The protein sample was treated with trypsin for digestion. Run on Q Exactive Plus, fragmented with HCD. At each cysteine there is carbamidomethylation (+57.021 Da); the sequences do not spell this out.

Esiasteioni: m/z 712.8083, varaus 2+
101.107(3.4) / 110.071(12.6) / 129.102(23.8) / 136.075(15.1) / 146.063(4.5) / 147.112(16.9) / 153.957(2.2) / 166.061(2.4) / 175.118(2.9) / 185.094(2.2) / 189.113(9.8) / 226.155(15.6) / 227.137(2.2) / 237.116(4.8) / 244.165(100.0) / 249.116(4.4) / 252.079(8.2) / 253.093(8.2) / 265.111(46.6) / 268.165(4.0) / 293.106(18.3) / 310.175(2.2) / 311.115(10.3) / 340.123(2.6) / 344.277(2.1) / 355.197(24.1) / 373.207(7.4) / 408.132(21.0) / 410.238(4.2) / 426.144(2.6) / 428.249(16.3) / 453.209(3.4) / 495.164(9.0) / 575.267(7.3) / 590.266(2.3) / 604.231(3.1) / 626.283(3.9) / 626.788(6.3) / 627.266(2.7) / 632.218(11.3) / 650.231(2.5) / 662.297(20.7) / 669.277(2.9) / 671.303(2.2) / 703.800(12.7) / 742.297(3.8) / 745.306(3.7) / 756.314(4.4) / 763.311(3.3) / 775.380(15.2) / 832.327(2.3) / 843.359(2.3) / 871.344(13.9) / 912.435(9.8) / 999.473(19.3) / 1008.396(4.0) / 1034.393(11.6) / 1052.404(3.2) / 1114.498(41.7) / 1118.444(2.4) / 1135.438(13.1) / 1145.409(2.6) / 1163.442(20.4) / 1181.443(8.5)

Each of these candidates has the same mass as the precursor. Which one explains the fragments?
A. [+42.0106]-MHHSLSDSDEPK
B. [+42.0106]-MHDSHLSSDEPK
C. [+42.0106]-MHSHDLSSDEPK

B, sequence [+42.0106]-MHDSHLSSDEPK.

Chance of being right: 0.85
Fragment annotation:
- 147.112: y1
- 244.165: y2
- 373.207: y3
- 575.267: y5
- 662.297: y6
- 775.380: y7
- 912.435: y8
- 999.473: y9
- 1114.498: y10
- 626.283: y11^2+
- 311.115: b2
- 426.144: b3
- 650.231: b5
- 763.311: b6
- 1052.404: b9
- 1181.443: b10
- 129.102: y1-18
- 226.155: y2-18
- 227.137: y2-17
- 355.197: y3-18
- 293.106: b2-18
- 408.132: b3-18
- 495.164: b4-18
- 632.218: b5-18
- 745.306: b6-18
- 832.327: b7-18
- 1034.393: b9-18
- 1163.442: b10-18
- 146.063: a1
- 703.800: precursor-18^2+
- 253.093: HD internal
- 340.123: HDS internal
- 453.209: DSHL internal
- 101.107: imm K
- 110.071: imm H